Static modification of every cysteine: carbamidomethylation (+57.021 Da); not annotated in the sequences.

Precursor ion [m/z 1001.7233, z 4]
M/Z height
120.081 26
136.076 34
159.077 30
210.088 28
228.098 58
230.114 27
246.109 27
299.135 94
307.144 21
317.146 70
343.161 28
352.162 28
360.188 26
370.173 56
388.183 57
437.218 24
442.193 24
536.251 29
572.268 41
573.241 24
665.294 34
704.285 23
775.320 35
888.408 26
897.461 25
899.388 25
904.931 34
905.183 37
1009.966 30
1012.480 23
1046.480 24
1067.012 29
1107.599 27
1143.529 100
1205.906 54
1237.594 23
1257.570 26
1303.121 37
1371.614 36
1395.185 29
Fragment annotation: y2 +CK (307.144), y4 +HE (573.241), y5 +M (704.285), y6 +A (775.320), y7 +L (888.408), y9 +SA (1046.480), y10 +P (1143.529), y10^2 (572.268), y11 +N (1257.570), y12 +N (1371.614), y24^2 (1303.121), y26^2 +AL (1395.185), b2 +AS (159.077), b3 +S (246.109), b4 +A (317.146), b5 +A (388.183), b3-H2O (228.098), b4-H2O (299.135), b5-H2O (370.173), a5 (360.188), SAA internal (230.114), DGGL internal (343.161), PGYFA internal (536.251), PGYFAE internal (665.294), imm(F) (120.081), imm(Y) (136.076)
Candidate peptides:
1) ASSAAPGYFAEYALGN(+0.98)DLHQDGGLLLNNPSALAMHECK (confidence 45%)
2) ASSAAPGYFAEYALGNDLHQ(+0.98)DGGLLLNNPSALAMHECK (confidence 25%)
3) ASSAAPGYFAEYALGNDLHQDGGLLLNNPSALAMHECK as its M+1 isotope (confidence 15%)
Protein match: Calcium-independent phospholipase A2-gamma (PNPLA8, Q9NP80); Residues: 607-644; Protein's organism: Homo sapiens; Observed mass: 4002.864 Da

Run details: Taxonomy: Homo sapiens. The protease here was trypsin. Note that fragmentation was by HCD.